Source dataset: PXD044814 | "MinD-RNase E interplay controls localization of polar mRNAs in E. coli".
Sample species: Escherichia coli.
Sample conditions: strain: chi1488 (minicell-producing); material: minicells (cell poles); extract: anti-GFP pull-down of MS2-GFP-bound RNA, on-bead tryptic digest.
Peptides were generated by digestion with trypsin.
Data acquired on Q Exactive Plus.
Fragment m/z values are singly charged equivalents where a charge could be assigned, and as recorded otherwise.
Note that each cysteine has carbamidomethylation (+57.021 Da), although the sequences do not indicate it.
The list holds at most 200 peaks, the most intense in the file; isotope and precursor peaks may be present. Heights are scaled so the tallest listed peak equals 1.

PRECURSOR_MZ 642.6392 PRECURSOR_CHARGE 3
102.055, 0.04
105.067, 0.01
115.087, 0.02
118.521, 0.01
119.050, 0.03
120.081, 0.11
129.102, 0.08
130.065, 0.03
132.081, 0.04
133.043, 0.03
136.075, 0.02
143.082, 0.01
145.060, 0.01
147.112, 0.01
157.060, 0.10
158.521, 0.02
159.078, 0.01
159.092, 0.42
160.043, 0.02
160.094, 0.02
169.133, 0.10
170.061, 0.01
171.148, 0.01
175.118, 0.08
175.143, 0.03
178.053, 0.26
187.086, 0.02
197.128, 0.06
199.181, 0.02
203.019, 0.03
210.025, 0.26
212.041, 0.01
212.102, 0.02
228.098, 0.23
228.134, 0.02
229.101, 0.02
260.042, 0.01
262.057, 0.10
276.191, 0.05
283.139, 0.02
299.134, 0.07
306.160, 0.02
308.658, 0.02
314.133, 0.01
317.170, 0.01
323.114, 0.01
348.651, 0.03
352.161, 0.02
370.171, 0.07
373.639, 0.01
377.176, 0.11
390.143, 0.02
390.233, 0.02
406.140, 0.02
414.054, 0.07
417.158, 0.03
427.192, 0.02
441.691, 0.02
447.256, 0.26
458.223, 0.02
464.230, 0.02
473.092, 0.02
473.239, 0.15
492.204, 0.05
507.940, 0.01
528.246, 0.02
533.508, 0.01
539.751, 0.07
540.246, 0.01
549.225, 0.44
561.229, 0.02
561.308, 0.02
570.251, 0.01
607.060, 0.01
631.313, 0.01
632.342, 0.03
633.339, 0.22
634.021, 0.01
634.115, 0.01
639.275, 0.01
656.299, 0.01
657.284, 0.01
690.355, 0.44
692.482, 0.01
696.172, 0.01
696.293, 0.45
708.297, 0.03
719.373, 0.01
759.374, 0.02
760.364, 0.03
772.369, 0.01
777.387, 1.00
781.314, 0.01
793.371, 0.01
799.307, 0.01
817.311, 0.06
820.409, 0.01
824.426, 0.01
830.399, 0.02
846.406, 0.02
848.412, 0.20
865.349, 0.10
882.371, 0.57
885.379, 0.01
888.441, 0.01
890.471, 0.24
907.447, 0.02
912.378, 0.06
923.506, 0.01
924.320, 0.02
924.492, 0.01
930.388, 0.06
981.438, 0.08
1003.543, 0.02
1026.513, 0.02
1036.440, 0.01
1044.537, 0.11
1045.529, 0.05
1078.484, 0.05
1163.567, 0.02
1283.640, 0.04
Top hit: VGKEFASEPVWFGDSDR
P(correct): 0.99
Theoretical neutral mass: 1924.8955 Da | Matched intensity: 42% | Bonds covered: 11 of 16 | From protein: D-alanyl-D-alanine carboxypeptidase DacA (dacA, P0AEB4) | Position in protein: 300-316
Identified fragments: y1 at 175.12, y3 at 377.18, y4 at 492.20, y5 at 549.23, y6 at 696.29, y6^2 at 348.65, y7 at 882.37, y7^2 at 441.69, y8 at 981.44, y9 at 1078.48, y9^2 at 539.75, b5 at 561.31, b6 at 632.34, b7 at 719.37, b8 at 848.41, b9^2 at 473.24, b10 at 1044.54, y7-NH3 at 865.35, y11-NH3^2 at 639.28, b8-H2O at 830.40, b9-H2O^2 at 464.23, b10-H2O at 1026.51, a2 at 129.10, int(AS) at 159.08, int(PV-CO) at 169.13, int(PV) at 197.13, int(SEP) at 314.13, imm. E at 102.06, imm. F at 120.08, imm. W at 159.09, imm. W isotope at 160.09